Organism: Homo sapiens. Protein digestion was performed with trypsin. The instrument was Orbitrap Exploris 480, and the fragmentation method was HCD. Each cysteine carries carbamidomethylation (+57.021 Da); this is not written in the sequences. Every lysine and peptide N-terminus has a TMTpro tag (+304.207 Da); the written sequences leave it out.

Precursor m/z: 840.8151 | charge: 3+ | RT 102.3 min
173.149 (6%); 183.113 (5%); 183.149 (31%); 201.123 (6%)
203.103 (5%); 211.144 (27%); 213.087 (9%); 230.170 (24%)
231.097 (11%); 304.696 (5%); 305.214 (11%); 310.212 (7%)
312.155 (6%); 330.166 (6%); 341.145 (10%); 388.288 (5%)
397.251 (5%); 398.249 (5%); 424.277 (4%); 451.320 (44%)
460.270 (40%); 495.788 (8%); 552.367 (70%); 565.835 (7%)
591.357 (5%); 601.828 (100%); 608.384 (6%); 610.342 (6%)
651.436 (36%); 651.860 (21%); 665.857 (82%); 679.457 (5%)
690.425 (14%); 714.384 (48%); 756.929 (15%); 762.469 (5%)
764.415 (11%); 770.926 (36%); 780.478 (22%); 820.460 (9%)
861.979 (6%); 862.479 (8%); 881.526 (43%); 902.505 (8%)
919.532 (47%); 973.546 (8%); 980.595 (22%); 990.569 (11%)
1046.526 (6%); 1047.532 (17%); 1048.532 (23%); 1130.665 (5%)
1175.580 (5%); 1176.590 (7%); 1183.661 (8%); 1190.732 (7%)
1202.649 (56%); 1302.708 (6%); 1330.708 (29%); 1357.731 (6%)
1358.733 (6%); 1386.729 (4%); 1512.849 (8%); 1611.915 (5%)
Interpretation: FRVPDAPDQPIVTEVTK, probability 0.99
Molecular formula: C102[13C]14H188N24[15N]4O33
Precursor mass error: -0.4 ppm
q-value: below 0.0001
Taxon: Homo sapiens
Peaks accounted for: 601.828 b(8)++; 665.857 b(9)++; 552.367 y(2); 1202.649 b(8); 714.384 b(10)++; 919.532 b(5); 451.320 y(1); 881.526 y(5); 460.270 b(5)++; 651.436 y(3); 770.926 b(11)++; 183.149 PI-CO internal; 1330.708 b(9); 211.144 PI internal; 980.595 y(6); 780.478 y(4); 756.929 y(11)-H2O++; 690.425 b(3)-NH3; 990.569 b(6); 305.214 whole tag; 231.097 TE internal; 341.145 PDQ internal; 820.460 b(12)++; 213.087 PD internal; 902.505 b(5)-NH3; 973.546 b(6)-NH3; 862.479 b(13)-H2O++ iso1; 1512.849 y(11)-H2O; 495.788 b(6)++; 310.212 PIV internal; 1190.732 y(8); 1302.708 a(9); 201.123 VT internal; 312.155 VPD internal; 608.384 b(2); 861.979 b(13)-H2O++; 330.166 VTE internal; 591.357 b(2)-NH3; 203.103 TE-CO internal; 679.457 a(3); 304.696 b(2)++; 183.113 VT-H2O internal; 762.469 y(4)-H2O